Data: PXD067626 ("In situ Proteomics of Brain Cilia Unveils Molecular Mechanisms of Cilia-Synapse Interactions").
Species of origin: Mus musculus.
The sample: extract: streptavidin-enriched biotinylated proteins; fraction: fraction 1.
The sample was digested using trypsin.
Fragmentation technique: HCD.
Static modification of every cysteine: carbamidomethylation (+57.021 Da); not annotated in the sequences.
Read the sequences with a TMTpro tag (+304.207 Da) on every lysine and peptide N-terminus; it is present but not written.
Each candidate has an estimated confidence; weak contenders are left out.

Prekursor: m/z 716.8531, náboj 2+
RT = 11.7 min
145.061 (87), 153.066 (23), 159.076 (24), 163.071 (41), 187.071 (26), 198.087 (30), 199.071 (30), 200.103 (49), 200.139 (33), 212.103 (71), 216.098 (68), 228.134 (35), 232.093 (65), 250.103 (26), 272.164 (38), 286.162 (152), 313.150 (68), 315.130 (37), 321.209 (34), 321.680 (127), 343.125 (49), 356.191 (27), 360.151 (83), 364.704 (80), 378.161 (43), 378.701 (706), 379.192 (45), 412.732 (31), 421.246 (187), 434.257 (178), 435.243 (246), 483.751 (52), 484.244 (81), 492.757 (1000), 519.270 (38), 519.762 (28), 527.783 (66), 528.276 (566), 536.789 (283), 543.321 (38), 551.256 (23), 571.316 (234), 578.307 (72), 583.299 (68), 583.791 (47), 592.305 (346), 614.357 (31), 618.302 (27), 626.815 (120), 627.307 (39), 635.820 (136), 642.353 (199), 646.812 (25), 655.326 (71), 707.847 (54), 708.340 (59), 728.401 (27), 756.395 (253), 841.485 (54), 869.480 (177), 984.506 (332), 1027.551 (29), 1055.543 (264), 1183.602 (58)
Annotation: y2 +GS = 163.07; y3 +S = 250.10; y4 +Q = 378.16; b1 +E = 434.26; b2 +H = 571.32; b3 +A = 642.35; b4 +N = 756.40; b5 +I = 869.48; b5++ = 435.24; b6 +D = 984.51; b6++ = 492.76; b7 +A = 1055.54; b7++ = 528.28; b8 +Q = 1183.60; b8++ = 592.31; b9++ +S = 635.82; y2-H2O = 145.06; y3-H2O = 232.09; y4-H2O = 360.15; b6-H2O++ = 483.75; b6-NH3++ = 484.24; b7-H2O++ = 519.27; b7-NH3++ = 519.76; b8-H2O++ = 583.30; b8-NH3++ = 583.79; b9-H2O++ = 626.82; b9-NH3++ = 627.31; b10-H2O++ = 655.33; a2 = 543.32; a3 = 614.36; a4 = 728.40; a5 = 841.49; a7 = 1027.55; p-H2O++ = 707.85; p-NH3++ = 708.34; DA-CO internal = 159.08; DA internal = 187.07; QS-H2O internal = 198.09; AQ internal = 200.10; NI-CO internal = 200.14; QS internal = 216.10; NI internal = 228.13; DAQ internal = 315.13
Ranking: {"EHANIDAQSGS": 0.99}
Modifications: only the fixed ones
Explained intensity: 72%
Organism: Mus musculus
Observed mass: 1431.692 Da